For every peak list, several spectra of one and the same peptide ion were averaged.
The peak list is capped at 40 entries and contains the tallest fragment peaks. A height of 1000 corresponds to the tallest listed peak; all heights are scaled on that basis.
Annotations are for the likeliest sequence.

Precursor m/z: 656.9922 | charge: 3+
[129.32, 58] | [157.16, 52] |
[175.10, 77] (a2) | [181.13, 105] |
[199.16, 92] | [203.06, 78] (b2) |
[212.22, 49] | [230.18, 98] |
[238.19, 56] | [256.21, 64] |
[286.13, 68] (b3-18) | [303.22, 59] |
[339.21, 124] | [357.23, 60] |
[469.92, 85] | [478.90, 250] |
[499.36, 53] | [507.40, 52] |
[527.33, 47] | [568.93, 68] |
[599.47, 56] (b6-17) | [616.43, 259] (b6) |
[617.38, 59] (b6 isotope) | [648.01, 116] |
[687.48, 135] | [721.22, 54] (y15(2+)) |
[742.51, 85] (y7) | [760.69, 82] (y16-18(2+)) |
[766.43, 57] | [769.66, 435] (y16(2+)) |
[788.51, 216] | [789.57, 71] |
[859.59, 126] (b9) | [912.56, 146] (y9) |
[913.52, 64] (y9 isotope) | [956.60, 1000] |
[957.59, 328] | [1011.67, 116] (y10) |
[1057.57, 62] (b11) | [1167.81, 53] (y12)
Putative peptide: SDTQPSGEGVVGLGHTDGKK
Certainty: strong
Other candidates: none in contention
Formula: C81H133N25O32
Bonds covered: 9 of 19
Order not fixed by the main ion series: S1-D2, T3-Q4, G7-E8, G12-L13, G14-K20

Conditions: Sample origin: Zea mays. Fragmentation mode: HCD. Low-resolution MS/MS; allow 0.5 m/z on fragment masses.